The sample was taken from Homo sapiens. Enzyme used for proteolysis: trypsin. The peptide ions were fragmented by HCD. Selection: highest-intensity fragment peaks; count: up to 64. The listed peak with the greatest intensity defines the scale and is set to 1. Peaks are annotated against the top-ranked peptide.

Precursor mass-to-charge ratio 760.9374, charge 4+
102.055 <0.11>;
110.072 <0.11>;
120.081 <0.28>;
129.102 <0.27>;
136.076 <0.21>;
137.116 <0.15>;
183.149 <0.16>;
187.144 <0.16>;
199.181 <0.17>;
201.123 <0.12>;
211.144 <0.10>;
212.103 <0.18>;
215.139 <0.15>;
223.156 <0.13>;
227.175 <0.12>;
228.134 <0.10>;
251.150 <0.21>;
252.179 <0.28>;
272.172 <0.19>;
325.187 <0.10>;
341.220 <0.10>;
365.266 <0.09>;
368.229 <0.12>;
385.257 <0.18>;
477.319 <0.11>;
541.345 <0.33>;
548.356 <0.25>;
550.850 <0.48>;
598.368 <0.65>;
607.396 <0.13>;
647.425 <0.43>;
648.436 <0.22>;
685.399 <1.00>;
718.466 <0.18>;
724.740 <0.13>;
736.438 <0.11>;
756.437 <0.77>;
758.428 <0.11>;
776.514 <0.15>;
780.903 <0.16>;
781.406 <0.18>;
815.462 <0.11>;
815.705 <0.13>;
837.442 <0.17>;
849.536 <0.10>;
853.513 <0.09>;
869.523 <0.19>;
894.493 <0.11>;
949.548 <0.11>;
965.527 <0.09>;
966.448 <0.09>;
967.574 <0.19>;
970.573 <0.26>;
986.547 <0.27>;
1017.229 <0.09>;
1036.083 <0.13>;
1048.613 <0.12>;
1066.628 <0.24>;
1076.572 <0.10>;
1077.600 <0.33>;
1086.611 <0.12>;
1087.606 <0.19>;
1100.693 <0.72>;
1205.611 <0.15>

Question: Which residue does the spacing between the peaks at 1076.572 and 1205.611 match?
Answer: gap=129.039; residue=glutamate (E); residue mass=129.043

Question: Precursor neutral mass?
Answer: 3039.720 Da. Working: subtract the proton mass 1.00728 from the m/z, then multiply by 4.

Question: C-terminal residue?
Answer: Residue: arginine (R).

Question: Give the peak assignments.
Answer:
| m/z | ion |
|---|---|
| 272.172 | y2 +PR |
| 385.257 | y3 +L |
| 541.345 | y5 +GV |
| 598.368 | y6 +G |
| 685.399 | y7 +S |
| 756.437 | y8 +A |
| 869.523 | y9 +I |
| 970.573 | y10 +T |
| 251.150 | b2 +HI |
| 477.319 | b4 +LL |
| 548.356 | b5 +A |
| 647.425 | b6 +V |
| 718.466 | b7 +A |
| 1076.572 | b10 +NDE |
| 1205.611 | b11 +E |
| 780.903 | b14++ +LNQ |
| 837.442 | b15++ +L |
| 986.547 | b18++ +LKG |
| 1036.083 | b19++ +V |
| 1086.611 | b20++ +T |
| 724.740 | b20+++ |
| 368.229 | y3-NH3 |
| 1077.600 | b20-H2O++ |
| 223.156 | a2 |
| 183.149 | LP-CO internal |
| 187.144 | TI-CO internal |
| 199.181 | IL-CO internal |
| 201.123 | VT internal |
| 211.144 | LP internal |
| 215.139 | TI internal |
| 227.175 | IL internal |
| 228.134 | LN internal |
| 102.055 | Imm-E |
| 110.072 | Imm-H |
| 781.406 | b14++ M+1 |

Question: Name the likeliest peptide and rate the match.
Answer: HILLAVANDEELNQLLKGVTIASGGVLPR - 0.99

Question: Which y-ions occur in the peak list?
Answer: y2, y3, y5, y6, y7, y8, y9 and y10.

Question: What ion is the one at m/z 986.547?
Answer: The ion b18++ gives the peak at m/z 986.547; it corresponds to the first 18 residues (HILLAVANDEELNQLLKG), charge 2+.

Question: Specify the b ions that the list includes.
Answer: b2, b4, b5, b6, b7, b10, b11, b14, b15, b18, b19 and b20.